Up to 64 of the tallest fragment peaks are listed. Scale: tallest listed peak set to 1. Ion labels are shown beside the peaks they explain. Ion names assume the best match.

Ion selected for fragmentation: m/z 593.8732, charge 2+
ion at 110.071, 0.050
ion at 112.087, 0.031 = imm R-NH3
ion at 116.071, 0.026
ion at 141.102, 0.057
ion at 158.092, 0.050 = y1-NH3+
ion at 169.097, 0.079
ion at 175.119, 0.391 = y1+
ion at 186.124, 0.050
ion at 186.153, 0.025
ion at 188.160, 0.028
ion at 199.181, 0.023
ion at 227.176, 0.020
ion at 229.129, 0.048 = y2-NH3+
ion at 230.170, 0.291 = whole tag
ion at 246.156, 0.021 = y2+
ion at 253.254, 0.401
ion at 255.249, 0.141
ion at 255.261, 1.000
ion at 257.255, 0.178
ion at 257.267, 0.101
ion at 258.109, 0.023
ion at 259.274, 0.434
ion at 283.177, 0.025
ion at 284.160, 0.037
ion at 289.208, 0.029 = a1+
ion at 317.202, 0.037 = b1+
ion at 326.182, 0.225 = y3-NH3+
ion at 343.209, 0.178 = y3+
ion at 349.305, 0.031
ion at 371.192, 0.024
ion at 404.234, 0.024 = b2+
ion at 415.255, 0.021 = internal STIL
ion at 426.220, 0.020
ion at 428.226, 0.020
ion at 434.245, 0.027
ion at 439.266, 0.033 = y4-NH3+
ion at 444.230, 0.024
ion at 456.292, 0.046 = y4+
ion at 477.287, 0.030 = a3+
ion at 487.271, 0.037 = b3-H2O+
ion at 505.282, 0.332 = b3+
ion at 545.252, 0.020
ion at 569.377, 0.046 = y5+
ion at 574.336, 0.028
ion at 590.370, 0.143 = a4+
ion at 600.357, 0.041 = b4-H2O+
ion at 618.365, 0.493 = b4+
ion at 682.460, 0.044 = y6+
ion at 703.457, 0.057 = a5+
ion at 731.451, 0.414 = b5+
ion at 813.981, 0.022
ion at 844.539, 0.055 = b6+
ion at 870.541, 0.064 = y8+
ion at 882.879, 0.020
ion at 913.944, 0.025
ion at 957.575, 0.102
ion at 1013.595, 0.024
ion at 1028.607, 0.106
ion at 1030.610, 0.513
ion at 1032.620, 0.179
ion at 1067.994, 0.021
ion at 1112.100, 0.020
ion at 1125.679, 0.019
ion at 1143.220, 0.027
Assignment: (tmt)-SSTILIPAR - secure
Formula: C50[13C]4H96N13[15N]O15
Calculated monoisotopic mass: 1185.7284 Da
Error: +2.9 ppm
Bonds covered: 8 of 8
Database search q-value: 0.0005
Precursor neutral mass: 1185.732 Da

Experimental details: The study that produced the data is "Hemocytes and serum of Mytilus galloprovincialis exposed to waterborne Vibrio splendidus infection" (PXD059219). Organism of origin: Mytilus galloprovincialis. Conditions of this sample: run type: fraction series; material: hemocytes; tmt mix: 5 control and 5 Vibrio splendidus infected pools; fraction: high pH fraction 6. Digested with trypsin. MS used: LTQ Orbitrap Elite.